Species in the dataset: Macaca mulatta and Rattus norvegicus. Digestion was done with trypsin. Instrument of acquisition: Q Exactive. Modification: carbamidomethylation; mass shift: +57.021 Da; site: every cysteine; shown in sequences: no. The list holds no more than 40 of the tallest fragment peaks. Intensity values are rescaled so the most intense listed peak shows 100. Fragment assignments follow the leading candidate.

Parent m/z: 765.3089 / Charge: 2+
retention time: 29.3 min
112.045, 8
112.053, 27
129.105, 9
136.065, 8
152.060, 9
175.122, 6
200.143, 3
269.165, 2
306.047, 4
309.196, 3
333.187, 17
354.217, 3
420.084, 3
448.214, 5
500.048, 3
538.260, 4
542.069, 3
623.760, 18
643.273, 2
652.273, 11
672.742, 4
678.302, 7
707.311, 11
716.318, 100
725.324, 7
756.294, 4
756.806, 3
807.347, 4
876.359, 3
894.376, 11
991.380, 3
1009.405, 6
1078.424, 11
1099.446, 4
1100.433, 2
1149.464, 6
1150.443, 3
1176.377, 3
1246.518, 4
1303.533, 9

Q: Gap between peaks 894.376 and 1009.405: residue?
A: The interval measures 115.029 and matches aspartate (D), residue mass 115.027.

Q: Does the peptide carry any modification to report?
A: Yes (phosphorylation on S5).

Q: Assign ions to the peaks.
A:
333.187 y3
354.217 b4
448.214 y4
538.260 b6-H3PO4
623.760 y12-H3PO4 2+
652.273 y13-H3PO4 2+
672.742 y12 2+
678.302 y6
716.318 p-H3PO4 2+
756.294 p-H2O 2+
807.347 y7
876.359 y8-H2O
894.376 y8
991.380 y9-H2O
1009.405 y9
1078.424 y10-H3PO4
1099.446 b11-H3PO4
1149.464 y11-H3PO4
1246.518 y12-H3PO4
1303.533 y13-H3PO4

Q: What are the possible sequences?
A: KGPAS[Phospho]DSETEDASR
How sure: 0.99

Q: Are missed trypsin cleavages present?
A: Missed after K1; count 1.

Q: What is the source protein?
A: Protein IWS1 homolog (IWS1, G7NB48, Macaca mulatta), residues 309 to 322.

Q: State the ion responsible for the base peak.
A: The signal at m/z 716.318 is annotated p-H3PO4 2+: the whole peptide after loss of phosphoric acid.

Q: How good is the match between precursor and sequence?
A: The error is -0.7 ppm relative to the theoretical m/z of 765.3094.